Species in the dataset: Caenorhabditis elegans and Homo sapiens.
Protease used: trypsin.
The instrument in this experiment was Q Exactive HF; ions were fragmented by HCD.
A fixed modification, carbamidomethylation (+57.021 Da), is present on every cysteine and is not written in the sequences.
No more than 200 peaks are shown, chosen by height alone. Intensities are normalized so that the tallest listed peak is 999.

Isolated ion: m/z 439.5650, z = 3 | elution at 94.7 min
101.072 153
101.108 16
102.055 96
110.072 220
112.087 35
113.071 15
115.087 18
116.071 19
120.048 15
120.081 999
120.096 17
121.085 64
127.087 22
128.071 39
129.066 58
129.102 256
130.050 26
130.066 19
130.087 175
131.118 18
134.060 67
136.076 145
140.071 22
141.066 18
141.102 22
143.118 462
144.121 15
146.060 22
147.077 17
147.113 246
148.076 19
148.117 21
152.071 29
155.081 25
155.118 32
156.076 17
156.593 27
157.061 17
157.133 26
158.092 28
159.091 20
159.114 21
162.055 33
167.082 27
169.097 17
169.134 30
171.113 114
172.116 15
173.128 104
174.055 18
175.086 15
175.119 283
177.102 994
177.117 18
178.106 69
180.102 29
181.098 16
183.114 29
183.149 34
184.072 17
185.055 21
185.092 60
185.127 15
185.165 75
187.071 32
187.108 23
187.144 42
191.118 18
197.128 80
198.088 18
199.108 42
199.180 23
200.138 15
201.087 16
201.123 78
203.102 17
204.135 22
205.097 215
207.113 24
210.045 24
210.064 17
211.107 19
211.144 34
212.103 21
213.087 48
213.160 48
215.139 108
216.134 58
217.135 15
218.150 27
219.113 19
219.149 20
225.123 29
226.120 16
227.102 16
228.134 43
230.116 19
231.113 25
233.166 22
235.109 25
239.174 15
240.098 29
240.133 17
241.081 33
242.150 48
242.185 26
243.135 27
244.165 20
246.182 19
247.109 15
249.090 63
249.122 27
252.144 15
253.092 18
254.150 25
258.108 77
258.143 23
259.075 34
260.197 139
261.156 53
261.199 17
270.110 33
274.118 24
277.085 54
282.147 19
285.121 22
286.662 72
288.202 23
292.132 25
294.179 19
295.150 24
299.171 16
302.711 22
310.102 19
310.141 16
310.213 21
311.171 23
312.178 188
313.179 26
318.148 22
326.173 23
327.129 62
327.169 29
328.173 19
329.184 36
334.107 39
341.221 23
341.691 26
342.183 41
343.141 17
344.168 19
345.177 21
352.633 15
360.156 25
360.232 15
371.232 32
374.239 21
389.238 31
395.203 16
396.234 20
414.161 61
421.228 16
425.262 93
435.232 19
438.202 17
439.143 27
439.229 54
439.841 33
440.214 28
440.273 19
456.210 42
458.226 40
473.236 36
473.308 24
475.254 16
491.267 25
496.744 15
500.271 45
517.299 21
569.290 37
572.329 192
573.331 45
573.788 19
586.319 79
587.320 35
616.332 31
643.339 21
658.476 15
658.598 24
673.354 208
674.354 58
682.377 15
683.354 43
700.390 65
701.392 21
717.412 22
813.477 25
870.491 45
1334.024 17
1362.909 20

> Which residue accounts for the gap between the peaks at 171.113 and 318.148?
With a residue mass of 147.035, methionine (M) with oxidation matches the gap of 147.035.

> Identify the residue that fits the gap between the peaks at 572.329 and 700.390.
That is a gap of 128.061, so it matches glutamine (Q) (residue mass 128.059).

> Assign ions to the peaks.
immonium Q (101.072); immonium E (102.055); immonium H (110.072); immonium R-NH3 (112.087); immonium F (120.081); immonium F iso1 (121.085); a2 (143.118); a2 iso1 (144.121); y2^2 (156.593); y1-NH3 (158.092); b2 (171.113); b2 iso1 (172.116); y1 (175.119); b3-CH4SO (254.150); y2-NH3 (295.150); int(GLQ) (299.171); y2 (312.178); y2 iso1 (313.179); b3 (318.148); int(M(+15.99)EG) (334.107); y5-NH3^2 (342.183); y3 (425.262); b5-CH4SO (440.214); y8-H2O^2 (491.267); y8^2 (500.271); y4 (572.329); y4 iso1 (573.331); y9^2 (573.788); y5 (700.390); y5 iso1 (701.392); y6 (813.477); y7 (870.491)

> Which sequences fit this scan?
GLM(+15.99)EGLQFIHR
How sure: 99%
Could also be: none close

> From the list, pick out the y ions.
y1, y2, y3, y4, y5, y6, y7, y8 and y9.